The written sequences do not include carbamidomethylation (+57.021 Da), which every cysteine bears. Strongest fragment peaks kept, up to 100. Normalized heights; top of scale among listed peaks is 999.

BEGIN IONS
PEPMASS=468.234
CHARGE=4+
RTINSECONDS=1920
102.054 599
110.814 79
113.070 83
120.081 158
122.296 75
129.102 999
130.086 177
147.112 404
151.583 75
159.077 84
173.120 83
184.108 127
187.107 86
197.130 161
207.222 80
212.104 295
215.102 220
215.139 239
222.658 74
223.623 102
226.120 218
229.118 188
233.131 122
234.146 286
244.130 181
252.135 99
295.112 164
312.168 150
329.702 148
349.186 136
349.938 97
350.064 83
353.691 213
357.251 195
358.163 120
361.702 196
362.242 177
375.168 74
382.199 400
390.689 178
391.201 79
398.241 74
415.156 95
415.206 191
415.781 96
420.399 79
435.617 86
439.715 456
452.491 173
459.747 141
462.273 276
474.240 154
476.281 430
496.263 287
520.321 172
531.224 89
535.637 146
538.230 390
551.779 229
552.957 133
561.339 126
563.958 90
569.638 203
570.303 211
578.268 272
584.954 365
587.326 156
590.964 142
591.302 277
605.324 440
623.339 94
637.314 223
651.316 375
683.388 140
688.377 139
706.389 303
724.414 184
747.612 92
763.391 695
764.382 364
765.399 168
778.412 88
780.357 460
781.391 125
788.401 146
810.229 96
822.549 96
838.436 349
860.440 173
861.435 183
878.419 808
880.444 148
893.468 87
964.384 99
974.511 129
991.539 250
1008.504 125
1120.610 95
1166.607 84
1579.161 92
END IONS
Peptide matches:
  VDKFM(ox)IELDGTENKSK - 99%
Molecular formula: C80H132N20O29S; Theoretical neutral mass: 1868.9190 Da; Intensity explained: 45%; Backbone bonds with an ion: 13 of 15; From protein: Beta-enolase (ENO3, P13929); Position in protein: 90-105; Neutral mass: 1868.907 Da; Residues whose order the peaks leave open: F4-M5, I6-E7
Ion assignments: 147.11 -> y1, 234.15 -> y2, 362.24 -> y3, 476.28 -> y4, 605.32 -> y5, 353.69 -> y6(2+), 763.39 -> y7, 382.20 -> y7(2+), 878.42 -> y8, 439.72 -> y8(2+), 496.26 -> y9(2+), 764.38 -> y13(2+), 590.96 -> y15(3+), 215.10 -> b2, 637.31 -> b5, 129.10 -> y1-18, 130.09 -> y1-17, 587.33 -> y5-18, 551.78 -> y10-18(2+), 974.51 -> b8-18, 187.11 -> a2, 358.16 -> int ELD, 391.20 -> int DKF, 538.23 -> int DKFM(ox), 102.05 -> Imm-E, 120.08 -> Imm-F, 591.30 -> y15(3+)+i

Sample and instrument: Organism of origin: Homo sapiens. Digestion protease: trypsin. Tandem mass spectra were obtained by HCD.